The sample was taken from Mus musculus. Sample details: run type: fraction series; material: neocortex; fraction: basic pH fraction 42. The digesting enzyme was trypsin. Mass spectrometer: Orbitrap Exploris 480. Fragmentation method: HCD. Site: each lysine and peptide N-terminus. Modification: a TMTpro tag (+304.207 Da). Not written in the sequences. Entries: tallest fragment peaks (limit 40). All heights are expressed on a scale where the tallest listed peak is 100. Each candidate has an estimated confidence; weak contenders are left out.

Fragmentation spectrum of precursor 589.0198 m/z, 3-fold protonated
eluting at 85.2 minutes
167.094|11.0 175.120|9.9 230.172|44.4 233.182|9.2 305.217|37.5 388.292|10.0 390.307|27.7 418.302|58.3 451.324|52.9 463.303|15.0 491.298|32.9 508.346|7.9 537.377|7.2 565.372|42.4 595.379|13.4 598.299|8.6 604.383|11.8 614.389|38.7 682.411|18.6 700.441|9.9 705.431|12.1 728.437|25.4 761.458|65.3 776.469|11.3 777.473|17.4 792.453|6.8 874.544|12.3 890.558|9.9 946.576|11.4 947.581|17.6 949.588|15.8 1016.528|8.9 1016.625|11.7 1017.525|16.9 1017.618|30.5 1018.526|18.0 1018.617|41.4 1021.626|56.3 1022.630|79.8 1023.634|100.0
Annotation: y1 at 451.324, y2 at 508.346, y3 at 595.379, y4 at 682.411, b1 at 491.298, b2 at 604.383, b3 at 705.431, b4 at 776.469, b6 at 946.576, a1 at 463.303, cleaved tag at 305.217
Best match: WITALGHSSGK
Probability: 99%
Monoisotopic mass: 1764.0179 Da; Explained intensity: 22%; Cleavages seen: 9 of 10; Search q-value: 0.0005; Protein: Rho guanine nucleotide exchange factor 26 (Arhgef26, D3YYY8); Organism: Mus musculus; Residues whose order the peaks leave open: L5-G6